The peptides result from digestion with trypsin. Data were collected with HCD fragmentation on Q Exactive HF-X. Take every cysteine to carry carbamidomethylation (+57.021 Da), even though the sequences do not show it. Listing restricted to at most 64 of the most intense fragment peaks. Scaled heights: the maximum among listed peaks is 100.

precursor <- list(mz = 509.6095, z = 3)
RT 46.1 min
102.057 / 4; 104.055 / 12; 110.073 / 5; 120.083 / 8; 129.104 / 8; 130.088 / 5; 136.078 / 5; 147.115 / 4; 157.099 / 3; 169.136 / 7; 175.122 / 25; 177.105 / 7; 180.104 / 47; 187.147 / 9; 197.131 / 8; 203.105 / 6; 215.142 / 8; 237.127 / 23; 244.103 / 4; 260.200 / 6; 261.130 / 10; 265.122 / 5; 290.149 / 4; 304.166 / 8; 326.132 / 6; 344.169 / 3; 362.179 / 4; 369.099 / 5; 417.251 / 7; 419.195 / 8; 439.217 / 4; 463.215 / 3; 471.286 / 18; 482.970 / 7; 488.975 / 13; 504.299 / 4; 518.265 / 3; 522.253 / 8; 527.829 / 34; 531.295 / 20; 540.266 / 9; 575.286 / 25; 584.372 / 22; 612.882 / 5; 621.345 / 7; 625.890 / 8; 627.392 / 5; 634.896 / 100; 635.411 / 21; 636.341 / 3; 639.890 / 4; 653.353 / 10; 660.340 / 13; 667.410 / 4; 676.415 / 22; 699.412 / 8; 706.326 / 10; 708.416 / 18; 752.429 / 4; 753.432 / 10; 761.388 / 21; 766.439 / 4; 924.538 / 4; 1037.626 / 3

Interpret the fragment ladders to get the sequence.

In neutral form, the 3+ precursor at m/z 509.6095 has a mass of 1525.807 Da.

y ladder from the C-terminus, baseline water + proton = 19.018:
y1 175.122: +156.104 = R
y2 304.166: +129.044 = E
y3 417.251: +113.085 = L/I
y4 531.295: +114.044 = N
y5 660.340: +129.045 = E
y6 761.388: +101.048 = T
Delta mass, final y ion to intact peptide (MH+): 765.43 = unidentified residues

b ladder, read from the N-terminal end, beginning with a proton (1.007):
b(n) 326.132: +325.125 = unidentified residues
b(n) 439.217: +113.085 = L/I
b(n) 540.266: +101.049 = T
b(n) 653.353: +113.087 = L/I
b(n) 766.439: +113.086 = L/I

That gives {325.125}LTLLTENLER; these steps do not settle the rest. L = Leu or Ile.

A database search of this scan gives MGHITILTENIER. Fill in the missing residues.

- MGH: calculated 325.121, observed 325.125
Total: 1525.792 Da calculated, 1525.807 Da from the precursor.

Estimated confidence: highly likely
Fragment annotation:
175.122,y1
304.166,y2
417.251,y3
531.295,y4
660.340,y5
761.388,y6
326.132,b3
439.217,b4
540.266,b5
653.353,b6
766.439,b7
522.253,b5-H2O
102.057,E immonium
104.055,M immonium
110.073,H immonium